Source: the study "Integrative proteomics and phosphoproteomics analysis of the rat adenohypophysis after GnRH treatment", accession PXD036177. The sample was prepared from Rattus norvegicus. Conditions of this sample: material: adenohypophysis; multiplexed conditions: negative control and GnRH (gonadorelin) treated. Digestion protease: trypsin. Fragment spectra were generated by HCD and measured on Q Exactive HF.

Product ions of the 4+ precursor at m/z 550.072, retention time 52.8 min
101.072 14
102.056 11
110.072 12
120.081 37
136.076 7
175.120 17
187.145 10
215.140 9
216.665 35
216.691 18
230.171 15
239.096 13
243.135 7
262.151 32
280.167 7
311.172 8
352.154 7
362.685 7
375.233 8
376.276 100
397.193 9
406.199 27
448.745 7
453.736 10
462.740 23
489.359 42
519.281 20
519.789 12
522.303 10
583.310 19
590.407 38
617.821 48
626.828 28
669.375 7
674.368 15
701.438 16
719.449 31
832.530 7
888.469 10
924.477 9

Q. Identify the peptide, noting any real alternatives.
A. [TMT6plex]-NEHNSILQSLLETLK[TMT6plex], confident

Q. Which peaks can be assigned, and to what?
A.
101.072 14 immonium Q
102.056 11 immonium E
110.072 12 immonium H
120.081 37 none
136.076 7 none
175.120 17 none
187.145 10 internal-TL-CO
215.140 9 internal-TL
216.665 35 none
216.691 18 none
230.171 15 whole tag
239.096 13 none
243.135 7 internal-LE
262.151 32 none
280.167 7 none
311.172 8 none
352.154 7 none
362.685 7 b_4²⁺
375.233 8 none
376.276 100 y_1
397.193 9 b_5-H2O²⁺
406.199 27 b_5²⁺
448.745 7 none
453.736 10 b_6-H2O²⁺
462.740 23 b_6²⁺
489.359 42 y_2
519.281 20 b_7²⁺
519.789 12 none
522.303 10 none
583.310 19 b_8²⁺
590.407 38 y_3
617.821 48 b_9-H2O²⁺
626.828 28 b_9²⁺
669.375 7 none
674.368 15 b_10-H2O²⁺
701.438 16 y_4-H2O
719.449 31 y_4
832.530 7 y_5
888.469 10 none
924.477 9 b_6

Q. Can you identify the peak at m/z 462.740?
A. m/z 462.740 is b_6²⁺: the first 6 residues (NEHNSI), charge 2+.

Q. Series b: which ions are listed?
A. b4, b5, b6, b7, b8 and b9.